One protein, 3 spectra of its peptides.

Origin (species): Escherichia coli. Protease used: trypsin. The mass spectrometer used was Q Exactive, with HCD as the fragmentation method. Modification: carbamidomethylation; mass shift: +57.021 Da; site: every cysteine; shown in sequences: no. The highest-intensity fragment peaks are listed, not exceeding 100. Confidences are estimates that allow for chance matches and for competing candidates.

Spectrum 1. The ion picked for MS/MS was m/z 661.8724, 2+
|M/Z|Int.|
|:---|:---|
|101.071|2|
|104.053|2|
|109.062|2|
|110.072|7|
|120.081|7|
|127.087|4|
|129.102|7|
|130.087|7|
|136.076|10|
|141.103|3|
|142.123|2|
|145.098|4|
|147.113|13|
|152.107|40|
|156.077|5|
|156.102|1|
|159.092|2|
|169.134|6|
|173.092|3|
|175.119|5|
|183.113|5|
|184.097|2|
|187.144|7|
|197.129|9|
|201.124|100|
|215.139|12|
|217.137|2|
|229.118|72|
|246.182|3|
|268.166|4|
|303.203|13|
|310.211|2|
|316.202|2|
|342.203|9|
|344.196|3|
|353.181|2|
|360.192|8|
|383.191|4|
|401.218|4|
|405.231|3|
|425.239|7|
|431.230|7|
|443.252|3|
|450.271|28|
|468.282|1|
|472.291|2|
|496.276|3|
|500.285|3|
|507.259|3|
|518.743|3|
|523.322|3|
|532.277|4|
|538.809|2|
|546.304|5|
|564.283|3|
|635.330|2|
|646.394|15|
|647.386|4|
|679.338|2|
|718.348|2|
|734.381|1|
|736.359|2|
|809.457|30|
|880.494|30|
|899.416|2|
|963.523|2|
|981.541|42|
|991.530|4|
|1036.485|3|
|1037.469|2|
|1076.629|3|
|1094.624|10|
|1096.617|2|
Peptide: DLLTAYK(cr)FGVK
Estimated confidence: firm
Alternatives: none
Ion assignments: {"120.08": "Imm-F", "129.10": "y1-H2O+", "130.09": "y1-NH3+", "136.08": "Imm-Y", "145.10": "int TA-CO", "147.11": "y1+", "173.09": "int TA", "187.14": "int LT-CO", "197.13": "int LT-H2O", "201.12": "a2+", "215.14": "int LT", "229.12": "b2+", "246.18": "y2+", "303.20": "y3+", "316.20": "int K(cr)F-CO", "342.20": "b3+", "344.20": "int K(cr)F", "360.19": "int YK(cr)", "401.22": "int K(cr)FG", "405.23": "y6++", "425.24": "b4-H2O+", "431.23": "int AYK(cr)", "443.25": "b4+", "450.27": "y4+", "496.28": "b5-H2O+", "500.29": "int K(cr)FGV", "507.26": "int YK(cr)F", "532.28": "int TAYK(cr)", "538.81": "y9-H2O++", "564.28": "int YK(cr)FG", "646.39": "y5+", "809.46": "y6+", "880.49": "y7+", "963.52": "y8-H2O+", "981.54": "y8+", "1094.62": "y9+"}

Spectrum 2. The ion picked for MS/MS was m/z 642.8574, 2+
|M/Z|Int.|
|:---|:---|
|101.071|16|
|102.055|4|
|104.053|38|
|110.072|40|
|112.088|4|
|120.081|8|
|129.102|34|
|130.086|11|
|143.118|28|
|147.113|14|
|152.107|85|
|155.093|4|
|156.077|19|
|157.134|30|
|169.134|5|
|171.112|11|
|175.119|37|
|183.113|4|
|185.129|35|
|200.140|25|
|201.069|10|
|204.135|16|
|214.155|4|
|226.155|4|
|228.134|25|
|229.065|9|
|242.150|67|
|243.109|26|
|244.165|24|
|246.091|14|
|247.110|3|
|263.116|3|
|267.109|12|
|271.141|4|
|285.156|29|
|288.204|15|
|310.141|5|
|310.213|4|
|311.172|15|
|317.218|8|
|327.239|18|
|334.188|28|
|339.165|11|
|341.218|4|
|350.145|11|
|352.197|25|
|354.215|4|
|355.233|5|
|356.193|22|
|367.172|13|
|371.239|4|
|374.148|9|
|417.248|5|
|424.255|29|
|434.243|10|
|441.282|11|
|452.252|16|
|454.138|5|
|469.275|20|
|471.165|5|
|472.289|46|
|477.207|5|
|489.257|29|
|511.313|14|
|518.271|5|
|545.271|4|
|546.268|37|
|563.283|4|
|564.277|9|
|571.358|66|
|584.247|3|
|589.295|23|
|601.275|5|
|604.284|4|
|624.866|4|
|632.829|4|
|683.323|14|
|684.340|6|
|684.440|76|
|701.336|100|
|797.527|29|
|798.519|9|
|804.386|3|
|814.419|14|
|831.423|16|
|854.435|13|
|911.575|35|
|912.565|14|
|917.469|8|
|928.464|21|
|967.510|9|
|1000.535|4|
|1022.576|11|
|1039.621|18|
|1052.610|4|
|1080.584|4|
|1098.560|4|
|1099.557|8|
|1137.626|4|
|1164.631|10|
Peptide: MNQNLLVTK(cr)R
Estimated confidence: firm
Alternatives: none
Ion assignments: {"101.07": "Imm-Q", "104.05": "Imm-M", "112.09": "Imm-R-NH3", "175.12": "y1+", "229.07": "b2-NH3+", "246.09": "b2+", "341.22": "int NLL", "354.22": "y2-NH3+", "356.19": "int QNL", "371.24": "y2+", "374.15": "b3+", "469.28": "int QNLL", "471.17": "b4-NH3+", "472.29": "y3+", "511.31": "y8-H2O++", "571.36": "y4+", "584.25": "b5-NH3+", "601.28": "b5+", "684.44": "y5+", "797.53": "y6+", "911.58": "y7+", "1039.62": "y8+"}

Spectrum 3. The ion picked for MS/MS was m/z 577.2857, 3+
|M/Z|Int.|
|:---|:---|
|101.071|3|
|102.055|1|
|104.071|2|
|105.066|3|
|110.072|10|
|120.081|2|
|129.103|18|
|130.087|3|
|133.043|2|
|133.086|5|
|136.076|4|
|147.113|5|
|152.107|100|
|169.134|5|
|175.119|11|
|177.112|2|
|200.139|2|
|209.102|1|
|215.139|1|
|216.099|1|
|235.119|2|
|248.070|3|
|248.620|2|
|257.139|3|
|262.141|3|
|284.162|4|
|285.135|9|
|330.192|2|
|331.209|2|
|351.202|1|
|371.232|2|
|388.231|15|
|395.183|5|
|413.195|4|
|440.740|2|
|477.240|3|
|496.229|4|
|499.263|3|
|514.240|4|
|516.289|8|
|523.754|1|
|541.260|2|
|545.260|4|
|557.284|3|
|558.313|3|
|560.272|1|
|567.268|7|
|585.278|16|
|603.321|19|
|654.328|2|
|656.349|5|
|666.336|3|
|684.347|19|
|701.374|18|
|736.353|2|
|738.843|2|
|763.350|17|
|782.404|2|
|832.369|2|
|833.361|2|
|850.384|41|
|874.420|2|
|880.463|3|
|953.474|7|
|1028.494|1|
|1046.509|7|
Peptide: HFQTAVK(cr)SCSQGGVR
Estimated confidence: firm
Alternatives: none
Ion assignments: {"101.07": "Imm-Q", "110.07": "Imm-H", "120.08": "Imm-F", "133.04": "Imm-C(cam)", "175.12": "y1+", "216.10": "int SQ", "248.07": "int SC", "248.62": "b4-H2O++", "257.14": "a2+", "284.16": "int K(cr)S", "285.14": "b2+", "331.21": "y3+", "388.23": "y4+", "395.18": "b3-H2O+", "413.20": "b3+", "440.74": "b7++", "496.23": "b4-H2O+", "499.26": "y5-NH3+", "514.24": "b4+", "516.29": "y5+", "523.75": "y9++", "557.28": "a5+", "567.27": "b5-H2O+", "585.28": "b5+", "603.32": "y6+", "656.35": "a6+", "666.34": "b6-H2O+", "684.35": "b6+", "763.35": "y7+", "832.37": "y8-H2O+", "833.36": "y8-NH3+", "850.38": "y8+", "880.46": "b7+", "1028.49": "y9-H2O+", "1046.51": "y9+"}

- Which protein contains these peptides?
  Ribonucleoside-diphosphate reductase 1 subunit alpha (nrdA, P00452).

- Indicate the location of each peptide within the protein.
  MNQNLLVTKR (1-10), HFQTAVKSCSQGGVR (284-298), DLLTAYKFGVK (717-727).

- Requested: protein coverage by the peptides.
  That is 36 of 761 residues, so 5%.